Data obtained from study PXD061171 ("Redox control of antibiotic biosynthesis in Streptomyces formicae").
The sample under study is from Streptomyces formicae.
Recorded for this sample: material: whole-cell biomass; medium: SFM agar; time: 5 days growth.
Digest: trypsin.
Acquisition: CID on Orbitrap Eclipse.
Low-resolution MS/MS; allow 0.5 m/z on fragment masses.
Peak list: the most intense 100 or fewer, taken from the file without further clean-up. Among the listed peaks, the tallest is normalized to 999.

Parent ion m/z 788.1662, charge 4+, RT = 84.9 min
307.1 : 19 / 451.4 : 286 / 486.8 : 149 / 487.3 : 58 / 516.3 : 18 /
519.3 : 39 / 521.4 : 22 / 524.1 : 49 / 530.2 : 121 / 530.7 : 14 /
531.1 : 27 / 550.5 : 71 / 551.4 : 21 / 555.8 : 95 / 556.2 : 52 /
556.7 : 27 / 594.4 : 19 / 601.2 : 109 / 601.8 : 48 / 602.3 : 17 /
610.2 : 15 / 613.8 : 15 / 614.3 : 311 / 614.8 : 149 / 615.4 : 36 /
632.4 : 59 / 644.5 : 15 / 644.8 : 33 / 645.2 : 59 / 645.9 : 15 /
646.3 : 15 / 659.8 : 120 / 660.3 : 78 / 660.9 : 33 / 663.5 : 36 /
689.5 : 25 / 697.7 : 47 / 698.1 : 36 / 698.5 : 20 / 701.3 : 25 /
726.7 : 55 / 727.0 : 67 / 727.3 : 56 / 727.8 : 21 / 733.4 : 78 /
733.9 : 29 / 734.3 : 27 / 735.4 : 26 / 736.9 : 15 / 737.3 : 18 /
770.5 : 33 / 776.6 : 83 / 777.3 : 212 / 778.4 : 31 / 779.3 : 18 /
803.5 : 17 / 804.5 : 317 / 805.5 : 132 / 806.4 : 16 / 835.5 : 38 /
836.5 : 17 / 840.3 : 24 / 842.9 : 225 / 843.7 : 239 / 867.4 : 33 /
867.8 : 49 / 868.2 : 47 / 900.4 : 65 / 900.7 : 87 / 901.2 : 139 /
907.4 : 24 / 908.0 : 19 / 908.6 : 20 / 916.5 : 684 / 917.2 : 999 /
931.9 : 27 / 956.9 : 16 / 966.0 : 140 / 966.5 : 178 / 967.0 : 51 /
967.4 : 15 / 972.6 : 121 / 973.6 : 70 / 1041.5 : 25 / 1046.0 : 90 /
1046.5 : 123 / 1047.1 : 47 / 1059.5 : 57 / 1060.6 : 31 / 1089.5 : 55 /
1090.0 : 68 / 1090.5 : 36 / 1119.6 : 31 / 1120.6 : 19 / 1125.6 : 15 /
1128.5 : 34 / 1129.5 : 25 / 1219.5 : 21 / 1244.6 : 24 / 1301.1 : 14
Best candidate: [+304.2071]-DVIGDPASC[+57.0215]VFDPALTQSHGDLVK[+304.2071] (prob. 99%)
PTMs: a TMTpro tag on the N-terminus, carbamidomethylation on C9 and a TMTpro tag on K24
Theoretical neutral mass: 3148.6360 Da
Explained intensity: 38%
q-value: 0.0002
Protein match: NAD-dependent glyceraldehyde-3-phosphate dehydrogenase (KY5_7208, A0A291QL37)
Protein's organism: Streptomyces formicae
Observed mass: 3148.636 Da
Identified fragments: 451.4 [y1]; 486.8 [y6(2+) or b7(2+)]; 519.3 [b2]; 530.2 [y7(2+) or b8(2+)]; 550.5 [y2]; 551.4 [y2 iso1]; 614.3 [b3-18]; 632.4 [b3]; 663.5 [y3]; 689.5 [b4]; 804.5 [b5]; 805.5 [b5 iso1]; 835.5 [y5]; 836.5 [y5 iso1]; 842.9 [y13(2+)]; 916.5 [y14(2+)]; 966.5 [y15(2+)]; 972.6 [y6 or b7]; 1046.0 [b17(2+) or y16(2+)]